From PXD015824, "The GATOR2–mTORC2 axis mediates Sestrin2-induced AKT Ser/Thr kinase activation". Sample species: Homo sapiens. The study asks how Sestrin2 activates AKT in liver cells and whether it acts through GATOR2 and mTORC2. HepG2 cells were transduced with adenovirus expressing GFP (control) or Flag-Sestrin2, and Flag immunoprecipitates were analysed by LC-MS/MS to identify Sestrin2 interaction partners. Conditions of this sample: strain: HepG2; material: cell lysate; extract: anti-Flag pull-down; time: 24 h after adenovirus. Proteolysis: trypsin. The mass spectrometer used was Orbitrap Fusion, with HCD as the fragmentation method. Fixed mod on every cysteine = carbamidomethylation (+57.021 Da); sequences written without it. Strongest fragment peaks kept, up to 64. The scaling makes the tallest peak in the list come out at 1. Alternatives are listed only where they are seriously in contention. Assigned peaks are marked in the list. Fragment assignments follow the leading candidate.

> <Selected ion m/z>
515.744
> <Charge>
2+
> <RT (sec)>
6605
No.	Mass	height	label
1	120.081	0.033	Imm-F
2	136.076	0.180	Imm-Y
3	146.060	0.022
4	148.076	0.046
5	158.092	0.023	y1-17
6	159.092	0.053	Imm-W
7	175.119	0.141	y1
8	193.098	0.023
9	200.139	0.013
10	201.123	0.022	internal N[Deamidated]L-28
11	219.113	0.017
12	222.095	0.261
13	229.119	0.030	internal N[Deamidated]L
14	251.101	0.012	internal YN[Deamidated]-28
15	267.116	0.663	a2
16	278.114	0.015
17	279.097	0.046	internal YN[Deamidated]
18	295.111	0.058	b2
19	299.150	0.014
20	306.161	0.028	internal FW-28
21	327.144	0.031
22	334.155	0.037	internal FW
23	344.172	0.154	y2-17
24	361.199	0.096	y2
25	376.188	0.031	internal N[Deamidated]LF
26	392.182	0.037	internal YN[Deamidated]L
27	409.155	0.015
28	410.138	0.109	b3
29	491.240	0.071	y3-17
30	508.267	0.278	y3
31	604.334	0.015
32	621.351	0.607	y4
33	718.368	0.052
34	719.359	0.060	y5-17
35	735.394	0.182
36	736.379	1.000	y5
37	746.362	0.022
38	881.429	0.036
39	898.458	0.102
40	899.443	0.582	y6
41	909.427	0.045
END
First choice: MYN[Deamidated]LFWR
Posterior probability: 0.99
Not ruled out: -
Molecular formula: C50H67N11O11S
Calculated mass: 1029.4742 Da
Matched intensity: 83%
Observed mass: 1029.473 Da
Residues the ladder does not order: none